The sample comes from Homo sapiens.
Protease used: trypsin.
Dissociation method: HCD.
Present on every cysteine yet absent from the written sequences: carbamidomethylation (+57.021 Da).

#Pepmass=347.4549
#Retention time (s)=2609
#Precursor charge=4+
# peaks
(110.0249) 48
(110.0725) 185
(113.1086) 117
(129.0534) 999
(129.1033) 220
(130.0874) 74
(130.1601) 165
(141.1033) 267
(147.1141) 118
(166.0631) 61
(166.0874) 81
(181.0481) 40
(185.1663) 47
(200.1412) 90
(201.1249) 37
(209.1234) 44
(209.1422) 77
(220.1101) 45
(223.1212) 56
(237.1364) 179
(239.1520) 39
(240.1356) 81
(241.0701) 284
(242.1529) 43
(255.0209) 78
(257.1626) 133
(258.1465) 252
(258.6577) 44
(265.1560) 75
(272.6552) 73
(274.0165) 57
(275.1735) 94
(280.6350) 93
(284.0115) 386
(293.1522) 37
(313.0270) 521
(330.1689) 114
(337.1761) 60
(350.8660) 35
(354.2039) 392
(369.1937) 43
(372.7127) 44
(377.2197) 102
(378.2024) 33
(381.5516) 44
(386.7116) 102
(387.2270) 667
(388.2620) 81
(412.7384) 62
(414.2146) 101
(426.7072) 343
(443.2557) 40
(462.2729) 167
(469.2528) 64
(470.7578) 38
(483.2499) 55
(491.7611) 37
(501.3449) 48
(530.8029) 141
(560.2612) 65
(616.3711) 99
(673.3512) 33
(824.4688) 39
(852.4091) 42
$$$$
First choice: NLVHVAHDLIQK [99%]
Modifications: none | Molecular formula: C62H103N19O17 | Calculated monoisotopic mass: 1385.7779 Da | Precursor mass error: +9.0 ppm | Bonds covered: 10 of 11 | Taxon: Homo sapiens | Observed mass: 1385.790 Da
Assignments: 110.0725 -> Imm-H; 129.1033 -> y1-H2O; 130.0874 -> y1-NH3; 147.1141 -> y1; 200.1412 -> a2; 257.1626 -> y2-H2O; 258.1465 -> y2-NH3; 275.1735 -> y2; 354.2039 -> y9(3+); 377.2197 -> y6(2+); 387.2270 -> y10(3+); 388.2620 -> y3; 412.7384 -> y7(2+); 462.2729 -> y8(2+); 491.7611 -> b9-NH3(2+); 501.3449 -> y4; 530.8029 -> y9(2+); 616.3711 -> y5; 824.4688 -> y7